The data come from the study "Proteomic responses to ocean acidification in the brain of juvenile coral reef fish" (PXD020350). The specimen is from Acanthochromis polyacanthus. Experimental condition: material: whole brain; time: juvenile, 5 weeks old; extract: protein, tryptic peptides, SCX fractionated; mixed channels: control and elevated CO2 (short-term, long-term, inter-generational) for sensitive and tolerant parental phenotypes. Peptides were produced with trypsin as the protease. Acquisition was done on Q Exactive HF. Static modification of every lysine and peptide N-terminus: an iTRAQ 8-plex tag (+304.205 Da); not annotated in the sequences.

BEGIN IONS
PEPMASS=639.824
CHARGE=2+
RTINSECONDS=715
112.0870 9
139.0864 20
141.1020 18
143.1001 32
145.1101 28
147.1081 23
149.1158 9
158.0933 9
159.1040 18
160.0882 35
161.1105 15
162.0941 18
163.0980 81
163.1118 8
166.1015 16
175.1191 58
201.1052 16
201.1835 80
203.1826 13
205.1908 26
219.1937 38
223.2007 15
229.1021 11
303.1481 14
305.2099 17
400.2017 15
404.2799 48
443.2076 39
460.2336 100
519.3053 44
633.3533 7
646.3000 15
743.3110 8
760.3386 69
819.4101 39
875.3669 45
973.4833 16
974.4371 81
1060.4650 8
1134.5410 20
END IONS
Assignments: 112.0870 (immonium R-NH3), 158.0933 (y1-NH3), 175.1191 (y1), 201.1052 (int(PM-CO)), 229.1021 (int(PM)), 305.2099 (intact tag), 404.2799 (b1), 443.2076 (y4-NH3), 460.2336 (y4), 519.3053 (b2), 633.3533 (b3), 646.3000 (y6), 743.3110 (y7-NH3), 760.3386 (y7), 819.4101 (b5), 875.3669 (y8)
Sequences that fit:
1. VDNGEPMGR: 0.99
Formula: C45[13C]7H87N16[15N]O18S
Explained intensity: 45%
Bonds covered: 5 of 8
Protein match: Heat shock protein 90, alpha (cytosolic), class B member 1 (A0A3Q1F6G4)
Protein positions: 168-176
Organism: Acanthochromis polyacanthus
Precursor neutral mass: 1277.633 Da